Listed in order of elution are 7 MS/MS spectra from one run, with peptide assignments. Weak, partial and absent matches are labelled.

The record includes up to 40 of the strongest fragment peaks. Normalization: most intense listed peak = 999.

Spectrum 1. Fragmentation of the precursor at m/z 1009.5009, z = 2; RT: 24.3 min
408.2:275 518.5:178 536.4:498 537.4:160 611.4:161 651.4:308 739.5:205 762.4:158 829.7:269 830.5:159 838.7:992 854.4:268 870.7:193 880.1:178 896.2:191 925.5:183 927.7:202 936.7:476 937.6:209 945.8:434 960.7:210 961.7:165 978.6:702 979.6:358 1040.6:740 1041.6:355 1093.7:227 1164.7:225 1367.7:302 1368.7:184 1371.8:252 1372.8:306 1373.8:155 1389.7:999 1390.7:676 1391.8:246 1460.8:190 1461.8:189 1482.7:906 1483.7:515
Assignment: LNDSQAPKADAQQN(+0.98)KFNK (90%) or LNDSQAPKADAQQNKFN(+0.98)K (5%)
The doubt is over which residue is modified.
Mass error: +0.4 ppm
Observed mass: 2016.987 Da
Assigned peaks for the leading candidate: 408.2: y(3), 536.4: y(4), 537.4: y(4) isotope, 611.4: b(6)-H2O, 651.4: y(5), 762.4: y(6)-NH3, 829.7: y(15)-H2O++, 838.7: y(15)++, 854.4: b(8), 896.2: y(16)++, 925.5: b(9), 936.7: b(17)++, 978.6: y(8), 979.6: y(8) isotope, 1040.6: b(10), 1041.6: b(10) isotope, 1093.7: y(9), 1164.7: y(10), 1367.7: b(13), 1368.7: b(13) isotope, 1371.8: y(12)-H2O, 1389.7: y(12), 1390.7: y(12) isotope, 1460.8: y(13), 1461.8: y(13) isotope, 1482.7: b(14), 1483.7: b(14) isotope

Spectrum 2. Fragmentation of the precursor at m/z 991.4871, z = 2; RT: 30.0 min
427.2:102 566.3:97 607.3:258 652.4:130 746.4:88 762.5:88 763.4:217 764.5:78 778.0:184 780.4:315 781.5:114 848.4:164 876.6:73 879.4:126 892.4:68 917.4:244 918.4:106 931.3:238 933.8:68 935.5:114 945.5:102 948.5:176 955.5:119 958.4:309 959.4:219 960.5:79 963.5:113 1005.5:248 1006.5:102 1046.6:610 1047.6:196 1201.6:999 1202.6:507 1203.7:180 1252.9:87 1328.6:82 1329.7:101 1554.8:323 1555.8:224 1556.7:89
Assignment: IGQQPQQPGAPPQQDYTK at M+1 (30%) or IGQQPQ(+0.98)QPGAPPQQDYTK (30%) or IGQQPQQ(+0.98)PGAPPQQDYTK (10%)
Observed mass: 1980.960 Da (M+1 peak)
Assigned peaks for the leading candidate: 427.2: b(4), 652.4: b(6), 762.5: b(7)-H2O, 763.4: b(7)-NH3, 764.5: b(7)-NH3 isotope, 778.0: y(14)++, 780.4: b(7), 781.5: b(7) isotope, 879.4: y(7), 917.4: b(9)-NH3, 918.4: b(9)-NH3 isotope, 958.4: y(8)-H2O, 1005.5: b(10), 1006.5: b(10) isotope, 1201.6: y(11), 1202.6: y(11) isotope, 1329.7: y(12), 1554.8: y(14), 1555.8: y(14) isotope

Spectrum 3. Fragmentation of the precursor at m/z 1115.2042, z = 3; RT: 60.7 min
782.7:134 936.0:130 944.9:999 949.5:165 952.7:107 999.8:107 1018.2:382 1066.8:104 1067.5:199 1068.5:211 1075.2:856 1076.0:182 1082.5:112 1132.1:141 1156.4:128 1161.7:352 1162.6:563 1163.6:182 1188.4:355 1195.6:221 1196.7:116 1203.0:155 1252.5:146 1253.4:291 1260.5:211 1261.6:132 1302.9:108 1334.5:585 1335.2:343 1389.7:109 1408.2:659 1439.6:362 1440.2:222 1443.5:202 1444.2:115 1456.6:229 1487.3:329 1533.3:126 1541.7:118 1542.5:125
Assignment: DQQSAFYEILNM(+15.99)PNLNEEQRN(+0.98)GFIQSLK (65%) or DQQSAFYEILNM(+15.99)PNLN(+0.98)EEQRNGFIQSLK (10%) or DQQSAFYEILNM(+15.99)PN(+0.98)LNEEQRNGFIQSLK (5%)
The doubt is over which residue is modified.
Observed mass: 3342.591 Da
Assigned peaks for the leading candidate: 782.7: y(13)++, 944.9: y(16)++, 1018.2: y(17)++, 1075.2: y(18)++, 1082.5: b(9), 1132.1: y(19)++ or b(19)-H2O++, 1188.4: y(20)++, 1195.6: b(10), 1196.7: b(10) isotope, 1252.5: y(21)++, 1334.5: y(22)++, 1439.6: b(12)-NH3, 1443.5: y(24)++, 1456.6: b(12)

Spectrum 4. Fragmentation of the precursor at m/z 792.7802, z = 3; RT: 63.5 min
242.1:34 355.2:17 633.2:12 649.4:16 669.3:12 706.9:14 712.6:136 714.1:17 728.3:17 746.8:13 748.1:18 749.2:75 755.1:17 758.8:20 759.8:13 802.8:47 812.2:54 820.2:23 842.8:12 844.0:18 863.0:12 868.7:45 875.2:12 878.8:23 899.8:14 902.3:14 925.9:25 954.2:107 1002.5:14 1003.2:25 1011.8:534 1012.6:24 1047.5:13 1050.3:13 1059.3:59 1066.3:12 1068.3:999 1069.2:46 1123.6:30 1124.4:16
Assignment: LQLNGNLQLELAQ(+0.98)VLAQERPK (35%) or LQLN(+0.98)GNLQLELAQVLAQERPK (25%) or LQLNGNLQLELAQVLAQ(+0.98)ERPK (20%) or LQLNGN(+0.98)LQLELAQVLAQERPK (10%)
The doubt is over which residue is modified.
Observed mass: 2375.319 Da
Assigned peaks for the leading candidate: 242.1: b(2), 712.6: y(19)+++, 925.9: y(16)++, 954.2: y(17)++, 1011.8: y(18)++, 1068.3: y(19)++

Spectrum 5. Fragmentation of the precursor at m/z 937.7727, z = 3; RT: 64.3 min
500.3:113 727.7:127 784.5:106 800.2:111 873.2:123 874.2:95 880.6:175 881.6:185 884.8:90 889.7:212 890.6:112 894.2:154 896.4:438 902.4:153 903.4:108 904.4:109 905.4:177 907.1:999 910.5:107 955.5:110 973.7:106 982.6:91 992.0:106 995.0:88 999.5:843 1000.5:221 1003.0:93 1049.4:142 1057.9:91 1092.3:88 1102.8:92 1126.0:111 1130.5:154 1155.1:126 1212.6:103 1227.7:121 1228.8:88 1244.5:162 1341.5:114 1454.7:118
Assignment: FN(-17.03)KDQQSAFYEILNMPNLNEEQR (10%) or FNKDQQ(-17.03)SAFYEILNMPNLNEEQR (10%) or FNKDQ(-17.03)QSAFYEILNMPNLNEEQR (10%)
The doubt is over which residue is modified.
Observed mass: 2810.296 Da
Assigned peaks for the leading candidate: 500.3: y(8)++, 727.7: b(12)++, 784.5: b(13)++, 902.4: y(7) or b(8), 907.1: b(15)++, 955.5: y(15)++ or b(16)++, 999.5: y(8), 1000.5: y(8) isotope, 1049.4: b(9), 1126.0: b(19)++, 1130.5: y(9), 1212.6: b(10), 1244.5: y(10), 1341.5: b(11), 1454.7: b(12)

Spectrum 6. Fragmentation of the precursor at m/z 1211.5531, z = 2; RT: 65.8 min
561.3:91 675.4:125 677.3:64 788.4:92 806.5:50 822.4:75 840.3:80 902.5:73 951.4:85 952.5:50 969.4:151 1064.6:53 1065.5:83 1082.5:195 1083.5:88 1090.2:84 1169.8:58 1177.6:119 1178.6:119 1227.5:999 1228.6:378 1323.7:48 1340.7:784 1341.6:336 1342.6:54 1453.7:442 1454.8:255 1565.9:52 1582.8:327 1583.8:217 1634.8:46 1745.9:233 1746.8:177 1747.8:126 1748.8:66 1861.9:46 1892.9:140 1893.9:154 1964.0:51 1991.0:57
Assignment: DQQSAFYEILN(-17.03)MPNLNEEQR (50%) or DQQSAFYEILNMPN(-17.03)LNEEQR (20%)
The doubt is over which residue is modified.
Observed mass: 2421.092 Da
Assigned peaks for the leading candidate: 561.3: y(4), 675.4: y(5), 677.3: b(6), 788.4: y(6), 822.4: b(7)-H2O, 840.3: b(7), 902.5: y(7), 951.4: b(8)-H2O, 969.4: b(8), 1064.6: b(9)-H2O, 1065.5: b(9)-NH3, 1082.5: b(9), 1083.5: b(9) isotope, 1090.2: y(18)++, 1177.6: b(10)-H2O, 1227.5: y(10), 1228.6: y(10) isotope, 1323.7: y(11)-NH3, 1340.7: y(11), 1341.6: y(11) isotope, 1453.7: y(12), 1454.8: y(12) isotope, 1565.9: y(13)-NH3, 1582.8: y(13), 1583.8: y(13) isotope, 1634.8: b(14), 1745.9: y(14), 1746.8: y(14) isotope, 1861.9: b(16), 1892.9: y(15), 1893.9: y(15) isotope, 1964.0: y(16), 1991.0: b(17)

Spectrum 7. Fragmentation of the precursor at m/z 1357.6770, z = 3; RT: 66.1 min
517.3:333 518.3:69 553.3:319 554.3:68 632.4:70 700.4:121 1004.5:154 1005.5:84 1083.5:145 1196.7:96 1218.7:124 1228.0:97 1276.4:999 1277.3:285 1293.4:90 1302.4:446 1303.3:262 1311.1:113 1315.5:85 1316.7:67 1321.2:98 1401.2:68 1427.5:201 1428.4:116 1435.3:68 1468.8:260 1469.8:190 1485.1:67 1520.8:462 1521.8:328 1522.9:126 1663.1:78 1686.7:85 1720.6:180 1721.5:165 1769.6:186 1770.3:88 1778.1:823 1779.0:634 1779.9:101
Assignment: EQQNAFYEILHLPNLTEEQRN(-17.03)GFIQSLKDDPSVSK (10%) or EQQNAFYEILHLPN(-17.03)LTEEQRNGFIQSLKDDPSVSK (10%) or EQQNAFYEILHLPNLTEEQ(-17.03)RNGFIQSLKDDPSVSK (10%)
The doubt is over which residue is modified.
Observed mass: 4070.009 Da
Assigned peaks for the leading candidate: 517.3: y(5), 518.3: y(5) isotope, 553.3: b(5)-H2O, 632.4: y(6), 700.4: b(6)-H2O, 1218.7: b(20)-H2O++ or b(10)-H2O, 1228.0: b(20)++, 1276.4: b(21)++, 1293.4: y(23)++, 1468.8: b(12)-H2O, 1469.8: b(12)-H2O isotope, 1520.8: y(14), 1521.8: y(14) isotope, 1663.1: b(28)++, 1720.6: b(29)++, 1778.1: b(30)++

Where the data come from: Species sampled: Homo sapiens. Conditions of this sample: extract: chromatin immunoprecipitation, on-bead tryptic digest. Peptides were generated by digestion with trypsin. The peptide ions were fragmented by CID; the mass spectrometer was LTQ Orbitrap Velos. Fragment masses are of low resolution, good to about 0.5 m/z.